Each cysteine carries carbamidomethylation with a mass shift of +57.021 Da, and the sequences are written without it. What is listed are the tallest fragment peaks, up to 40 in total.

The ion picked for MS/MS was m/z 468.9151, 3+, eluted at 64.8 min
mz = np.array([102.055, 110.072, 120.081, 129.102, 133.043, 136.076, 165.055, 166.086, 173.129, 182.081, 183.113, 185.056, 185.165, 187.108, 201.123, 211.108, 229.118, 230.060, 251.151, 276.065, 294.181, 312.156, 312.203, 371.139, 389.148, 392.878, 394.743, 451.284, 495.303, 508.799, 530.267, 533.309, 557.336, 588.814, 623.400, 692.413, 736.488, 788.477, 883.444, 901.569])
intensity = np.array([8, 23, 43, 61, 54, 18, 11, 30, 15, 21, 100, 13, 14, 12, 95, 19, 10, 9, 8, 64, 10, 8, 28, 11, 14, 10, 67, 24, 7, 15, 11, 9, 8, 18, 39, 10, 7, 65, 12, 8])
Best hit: EVCDLPVRAAKF (0.99)
Molecular formula: C62H101N17O18S
Monoisotopic mass: 1403.7231 Da
Share of listed intensity explained: 70%
Cleavages seen: 7 of 11
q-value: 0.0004
Taxon: Homo sapiens
Precursor neutral mass: 1403.723 Da
Peak identities:
y1 166.086
y2 294.181
y3^2 183.113
y7 788.477
y7^2 394.743
y8 901.569
y8^2 451.284
y9^2 508.799
y10^2 588.814
y10^3 392.878
b2 229.118
b3 389.148
b2-18 211.108
b3-18 371.139
a1 102.055
a2 201.123
internal-CD 276.065
internal-PVRAA 495.303
internal-PVRAAK 623.400
F immonium 120.081
C(cam) immonium 133.043

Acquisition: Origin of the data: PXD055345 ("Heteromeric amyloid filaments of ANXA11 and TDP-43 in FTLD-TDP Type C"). Source organism: Homo sapiens. Experimental condition: material: prefrontal cortex, sarkosyl-insoluble filament extract; clinical group: FTLD-TDP type C; extract: sarkosyl-insoluble, chymotrypsin digest; fraction: 3. For digestion, chymotrypsin was used. MS instrument: Q Exactive Plus | fragmentation: HCD.